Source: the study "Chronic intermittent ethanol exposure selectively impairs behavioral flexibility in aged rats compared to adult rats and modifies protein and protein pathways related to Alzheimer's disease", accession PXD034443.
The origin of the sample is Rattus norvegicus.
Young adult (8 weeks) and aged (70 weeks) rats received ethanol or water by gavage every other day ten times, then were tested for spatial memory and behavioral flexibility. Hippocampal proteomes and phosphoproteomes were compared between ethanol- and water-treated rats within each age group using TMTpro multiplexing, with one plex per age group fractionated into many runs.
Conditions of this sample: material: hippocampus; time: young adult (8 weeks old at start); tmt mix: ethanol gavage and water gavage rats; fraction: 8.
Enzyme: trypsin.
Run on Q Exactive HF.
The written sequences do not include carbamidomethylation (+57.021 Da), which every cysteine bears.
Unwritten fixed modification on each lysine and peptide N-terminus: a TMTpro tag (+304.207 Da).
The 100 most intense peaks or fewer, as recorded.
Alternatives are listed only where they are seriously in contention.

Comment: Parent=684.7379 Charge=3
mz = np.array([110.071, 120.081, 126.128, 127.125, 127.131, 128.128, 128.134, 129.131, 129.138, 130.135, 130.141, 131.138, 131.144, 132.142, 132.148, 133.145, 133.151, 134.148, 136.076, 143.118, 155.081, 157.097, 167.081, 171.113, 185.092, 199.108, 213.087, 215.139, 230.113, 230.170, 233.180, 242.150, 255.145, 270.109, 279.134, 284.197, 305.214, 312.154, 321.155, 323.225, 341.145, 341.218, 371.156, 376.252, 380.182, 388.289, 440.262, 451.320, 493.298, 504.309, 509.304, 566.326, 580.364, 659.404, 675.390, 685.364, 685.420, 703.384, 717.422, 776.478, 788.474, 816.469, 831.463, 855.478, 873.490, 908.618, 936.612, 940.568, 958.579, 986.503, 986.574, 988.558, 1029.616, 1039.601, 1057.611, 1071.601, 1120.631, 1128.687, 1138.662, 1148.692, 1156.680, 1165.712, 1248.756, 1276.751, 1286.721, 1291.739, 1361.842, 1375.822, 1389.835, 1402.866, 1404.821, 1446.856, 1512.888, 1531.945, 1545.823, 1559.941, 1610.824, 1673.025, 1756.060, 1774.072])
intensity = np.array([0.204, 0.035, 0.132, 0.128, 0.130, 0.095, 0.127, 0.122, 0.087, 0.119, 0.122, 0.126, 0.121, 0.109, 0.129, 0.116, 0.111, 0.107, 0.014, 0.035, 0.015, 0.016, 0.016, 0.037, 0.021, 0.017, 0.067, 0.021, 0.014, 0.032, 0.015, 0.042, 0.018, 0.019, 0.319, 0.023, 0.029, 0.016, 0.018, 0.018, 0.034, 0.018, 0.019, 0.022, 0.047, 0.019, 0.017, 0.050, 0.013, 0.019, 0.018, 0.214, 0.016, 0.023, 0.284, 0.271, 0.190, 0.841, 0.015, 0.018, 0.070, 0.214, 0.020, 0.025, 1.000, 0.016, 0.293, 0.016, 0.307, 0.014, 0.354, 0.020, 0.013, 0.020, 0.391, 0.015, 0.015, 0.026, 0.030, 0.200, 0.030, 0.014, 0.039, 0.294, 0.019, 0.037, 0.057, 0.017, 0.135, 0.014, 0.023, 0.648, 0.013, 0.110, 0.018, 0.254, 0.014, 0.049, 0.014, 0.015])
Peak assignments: 279.134 is y(2), 380.182 is y(3), 376.252 is b(1), 504.309 is b(3), 936.612 is b(4), 1148.692 is b(6), 1276.751 is b(7), 1389.835 is b(8), 1446.856 is b(9), 1559.941 is b(10), 1673.025 is b(11), 1774.072 is b(12), 1756.060 is b(12)-H2O, 908.618 is a(4), 1248.756 is a(7), 1361.842 is a(8), 1531.945 is a(10), 284.197 is int. IGI, 341.145 is int. PDQ, 136.076 is immonium Y, 305.214 is intact tag, 126.128 is reporter, 127.125 is reporter, 127.131 is reporter, 128.128 is reporter, 128.134 is reporter, 129.131 is reporter, 129.138 is reporter, 130.135 is reporter, 130.141 is reporter, 131.138 is reporter, 131.144 is reporter, 132.142 is reporter, 132.148 is reporter, 133.145 is reporter, 133.151 is reporter, 134.148 is reporter
Putative peptide: AGAKPDQIGIITPY (confident, 99%)
PTMs: only the fixed ones | Chemical formula: C82[13C]14H156N18[15N]4O26 | Intensity explained: 45% | Source protein: Regulator of nonsense transcripts 1 (Upf1, A0A0U1RS25) | Residues: 789-802 | Taxon: Rattus norvegicus | Observed mass: 2051.192 Da | Termini: one end was not made by the enzyme